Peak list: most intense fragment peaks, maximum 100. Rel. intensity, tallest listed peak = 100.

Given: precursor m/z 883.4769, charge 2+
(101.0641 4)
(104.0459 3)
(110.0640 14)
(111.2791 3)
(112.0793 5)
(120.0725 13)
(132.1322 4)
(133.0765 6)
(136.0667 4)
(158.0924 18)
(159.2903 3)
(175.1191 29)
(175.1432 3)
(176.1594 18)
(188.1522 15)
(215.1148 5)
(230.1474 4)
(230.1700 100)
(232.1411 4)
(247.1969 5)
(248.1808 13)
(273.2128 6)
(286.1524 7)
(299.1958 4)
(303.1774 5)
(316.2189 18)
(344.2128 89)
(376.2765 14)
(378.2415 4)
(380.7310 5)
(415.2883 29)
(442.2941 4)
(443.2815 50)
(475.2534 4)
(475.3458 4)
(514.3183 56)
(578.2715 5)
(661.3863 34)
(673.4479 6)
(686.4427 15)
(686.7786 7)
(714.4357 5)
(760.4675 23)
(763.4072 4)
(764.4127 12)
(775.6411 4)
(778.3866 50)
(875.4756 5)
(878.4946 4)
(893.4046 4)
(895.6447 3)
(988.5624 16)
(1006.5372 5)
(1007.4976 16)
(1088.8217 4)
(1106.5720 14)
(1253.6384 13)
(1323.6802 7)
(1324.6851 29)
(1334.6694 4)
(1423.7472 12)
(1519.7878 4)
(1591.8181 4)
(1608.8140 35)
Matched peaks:
158.0924,y1-NH3
175.1191,y1
215.1148,y2-NH3
230.1700,tag ion
232.1411,y2
286.1524,y3-NH3
303.1774,y3
316.2189,a1
344.2128,b1
415.2883,a2
443.2815,b2
475.2534,int. FVID
514.3183,b3
578.2715,y6
661.3863,b4
778.3866,y8
988.5624,b7
1323.6802,y13
Best hit: (+229.16)-NVAFVIDISGSMAGR
Match confidence: 0.99
Monoisotopic mass: 1764.9395 Da; Mass error: -0.2 ppm; Backbone bonds with an ion: 9 of 14; Species: Homo sapiens; Measured neutral mass: 1764.939 Da

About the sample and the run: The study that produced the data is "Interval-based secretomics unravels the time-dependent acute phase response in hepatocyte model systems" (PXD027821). Origin (species): Homo sapiens. Experimental condition: material: secretome (cell culture supernatant). The proteins underwent trypsin digestion. The peptides were measured on Q Exactive.